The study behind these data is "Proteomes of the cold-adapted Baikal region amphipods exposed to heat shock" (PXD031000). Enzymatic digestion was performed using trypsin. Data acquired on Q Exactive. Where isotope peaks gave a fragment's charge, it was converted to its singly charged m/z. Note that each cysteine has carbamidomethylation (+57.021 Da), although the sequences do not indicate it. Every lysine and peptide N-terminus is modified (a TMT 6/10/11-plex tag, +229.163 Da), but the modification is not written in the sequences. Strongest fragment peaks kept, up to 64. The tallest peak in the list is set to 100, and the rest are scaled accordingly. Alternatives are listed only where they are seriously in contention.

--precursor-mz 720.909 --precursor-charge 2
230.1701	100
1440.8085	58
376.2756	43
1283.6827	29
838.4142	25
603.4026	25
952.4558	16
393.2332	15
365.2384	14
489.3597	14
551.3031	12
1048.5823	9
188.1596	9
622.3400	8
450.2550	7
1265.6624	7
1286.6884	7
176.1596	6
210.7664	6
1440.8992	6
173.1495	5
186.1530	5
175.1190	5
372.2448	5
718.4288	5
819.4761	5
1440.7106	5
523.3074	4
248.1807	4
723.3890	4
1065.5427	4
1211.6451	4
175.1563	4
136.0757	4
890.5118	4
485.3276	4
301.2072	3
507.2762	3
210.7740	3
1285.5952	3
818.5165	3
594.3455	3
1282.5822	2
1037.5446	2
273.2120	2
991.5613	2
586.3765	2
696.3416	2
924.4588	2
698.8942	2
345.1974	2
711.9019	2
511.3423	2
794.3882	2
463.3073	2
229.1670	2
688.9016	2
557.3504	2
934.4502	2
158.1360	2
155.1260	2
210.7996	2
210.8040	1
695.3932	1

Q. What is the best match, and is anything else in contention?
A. YGTATDNIK
Certainty: 99%

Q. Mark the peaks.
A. y1 at 376.28, y2 at 489.36, y3 at 603.40, y4 at 718.43, y5 at 819.48, y6 at 890.51, y7 at 991.56, y8 at 1048.58, b1 at 393.23, b2 at 450.26, b3 at 551.30, b4 at 622.34, b5 at 723.39, b6 at 838.41, b7 at 952.46, b8 at 1065.54, y3-NH3 at 586.38, b7-H2O at 934.45, a1 at 365.24, a3 at 523.31, a4 at 594.35, a5 at 695.39, a7 at 924.46, a8 at 1037.54, precursor-H2O++ at 711.90, precursor at 1440.81, imm(Y) at 136.08, cleaved tag at 230.17

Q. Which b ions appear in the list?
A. b1, b2, b3, b4, b5, b6, b7 and b8.